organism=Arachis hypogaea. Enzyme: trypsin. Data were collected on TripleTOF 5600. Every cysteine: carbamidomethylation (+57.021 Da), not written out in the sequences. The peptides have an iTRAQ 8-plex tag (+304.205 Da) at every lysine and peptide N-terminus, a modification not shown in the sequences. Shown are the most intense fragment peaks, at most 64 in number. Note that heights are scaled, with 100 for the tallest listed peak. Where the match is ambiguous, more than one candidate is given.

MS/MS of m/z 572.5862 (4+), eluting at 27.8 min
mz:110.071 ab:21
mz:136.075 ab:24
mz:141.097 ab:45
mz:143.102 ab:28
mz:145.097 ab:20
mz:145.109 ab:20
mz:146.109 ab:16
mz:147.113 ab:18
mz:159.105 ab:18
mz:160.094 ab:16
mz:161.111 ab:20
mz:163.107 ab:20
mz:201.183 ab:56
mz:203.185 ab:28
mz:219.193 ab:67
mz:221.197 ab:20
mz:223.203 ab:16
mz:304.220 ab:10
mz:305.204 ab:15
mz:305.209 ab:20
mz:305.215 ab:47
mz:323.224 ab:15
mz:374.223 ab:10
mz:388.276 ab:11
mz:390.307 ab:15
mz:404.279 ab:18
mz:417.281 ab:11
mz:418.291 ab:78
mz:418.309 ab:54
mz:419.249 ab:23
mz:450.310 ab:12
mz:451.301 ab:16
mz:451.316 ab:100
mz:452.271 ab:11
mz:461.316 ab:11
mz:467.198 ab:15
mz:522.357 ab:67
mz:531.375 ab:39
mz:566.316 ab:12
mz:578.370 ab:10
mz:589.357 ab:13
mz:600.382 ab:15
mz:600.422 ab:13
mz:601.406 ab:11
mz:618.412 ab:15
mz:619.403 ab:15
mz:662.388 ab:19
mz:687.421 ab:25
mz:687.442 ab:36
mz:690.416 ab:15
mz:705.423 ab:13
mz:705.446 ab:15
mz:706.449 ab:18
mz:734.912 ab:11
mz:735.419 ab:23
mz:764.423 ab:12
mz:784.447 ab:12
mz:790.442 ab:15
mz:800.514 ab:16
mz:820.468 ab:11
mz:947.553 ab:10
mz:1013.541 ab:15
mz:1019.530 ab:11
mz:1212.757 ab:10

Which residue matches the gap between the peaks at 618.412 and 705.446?
The match is serine (S): gap 87.034, residue mass 87.032.

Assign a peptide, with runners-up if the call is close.
ILSSIEQKEEAK
Confidence: near certain, 99%

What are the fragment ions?
y1: 451.316
b1: 418.291
y2: 522.357
b2: 531.375
b4-H2O: 687.442
y7^2: 735.419
cleaved tag: 305.209
y6-NH3^2: 662.388
b5-H2O: 800.514
b4: 705.446
internal EQK: 690.416
a1: 390.307
b3: 618.412
b3-H2O: 600.422
y5: 1212.757
b6: 947.553

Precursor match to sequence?
Theoretical m/z 572.5963; mass error -17.7 ppm.